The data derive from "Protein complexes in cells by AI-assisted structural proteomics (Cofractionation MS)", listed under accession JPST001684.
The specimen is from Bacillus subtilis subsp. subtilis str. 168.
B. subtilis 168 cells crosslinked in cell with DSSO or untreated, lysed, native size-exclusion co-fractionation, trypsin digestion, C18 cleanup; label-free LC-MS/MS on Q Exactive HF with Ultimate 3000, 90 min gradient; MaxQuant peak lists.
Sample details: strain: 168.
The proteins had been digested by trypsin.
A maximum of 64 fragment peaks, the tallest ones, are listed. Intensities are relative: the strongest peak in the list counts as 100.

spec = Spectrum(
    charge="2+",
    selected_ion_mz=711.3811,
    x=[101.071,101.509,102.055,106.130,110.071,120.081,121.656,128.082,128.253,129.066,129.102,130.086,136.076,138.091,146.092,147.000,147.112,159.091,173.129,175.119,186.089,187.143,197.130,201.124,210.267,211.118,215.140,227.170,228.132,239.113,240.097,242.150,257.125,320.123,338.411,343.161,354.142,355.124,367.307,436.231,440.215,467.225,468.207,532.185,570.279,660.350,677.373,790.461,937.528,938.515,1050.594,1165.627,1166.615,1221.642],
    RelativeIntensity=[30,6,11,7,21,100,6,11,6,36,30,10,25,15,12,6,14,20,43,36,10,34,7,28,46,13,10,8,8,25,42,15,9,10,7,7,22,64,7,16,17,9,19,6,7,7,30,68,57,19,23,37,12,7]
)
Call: QQDLFIQLNFR [99%]
Cleavages seen: 6 of 10 | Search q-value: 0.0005 | Protein match: UPF0302 protein YpiB (ypiB, P54390) | Location: 94-104 | Protein's organism: Bacillus subtilis | Neutral mass: 1420.748 Da
Ion assignments: 175.119 [y1], 436.231 [y3], 677.373 [y5], 790.461 [y6], 937.528 [y7], 1165.627 [y9], 257.125 [b2], 660.350 [y5-NH3], 239.113 [b2-H2O], 240.097 [b2-NH3], 354.142 [b3-H2O], 355.124 [b3-NH3], 467.225 [b4-H2O], 468.207 [b4-NH3], 101.071 [a1], 242.150 [int. IQ], 120.081 [imm F]